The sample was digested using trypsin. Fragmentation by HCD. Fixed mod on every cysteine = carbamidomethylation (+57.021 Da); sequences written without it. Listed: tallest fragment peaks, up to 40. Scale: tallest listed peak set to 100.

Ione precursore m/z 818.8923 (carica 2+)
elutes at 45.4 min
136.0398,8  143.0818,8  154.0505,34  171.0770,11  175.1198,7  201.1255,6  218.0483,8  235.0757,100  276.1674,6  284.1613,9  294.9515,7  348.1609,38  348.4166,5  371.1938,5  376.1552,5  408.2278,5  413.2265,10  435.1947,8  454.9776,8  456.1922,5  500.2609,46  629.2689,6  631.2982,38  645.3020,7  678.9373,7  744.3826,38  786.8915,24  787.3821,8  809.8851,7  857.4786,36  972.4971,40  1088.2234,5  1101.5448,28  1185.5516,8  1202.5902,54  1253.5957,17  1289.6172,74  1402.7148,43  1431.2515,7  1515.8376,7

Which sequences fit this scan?
SM[Oxidation]LSTEDLLMSHTR, almost certain

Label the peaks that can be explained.
b2-CH4SO (171.0770), y1 (175.1198), internal LS (201.1255), b2 (235.0757), y2 (276.1674), b3-CH4SO (284.1613), b3 (348.1609), b4-CH4SO (371.1938), y3 (413.2265), b4 (435.1947), y4 (500.2609), y5 (631.2982), y6 (744.3826), p-CH4SO^2 (786.8915), p-H2O^2 (809.8851), y7 (857.4786), y8 (972.4971), y9 (1101.5448), y10-NH3 (1185.5516), y10 (1202.5902), y11 (1289.6172), y12 (1402.7148)

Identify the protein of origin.
Probable guanine nucleotide exchange factor MCF2L2 (MCF2L2, Q86YR7), residues 232 to 245.

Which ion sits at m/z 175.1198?
For m/z 175.1198, the assignment is y1: the last residue (R), charge 1+.

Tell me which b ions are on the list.
b2, b3 and b4.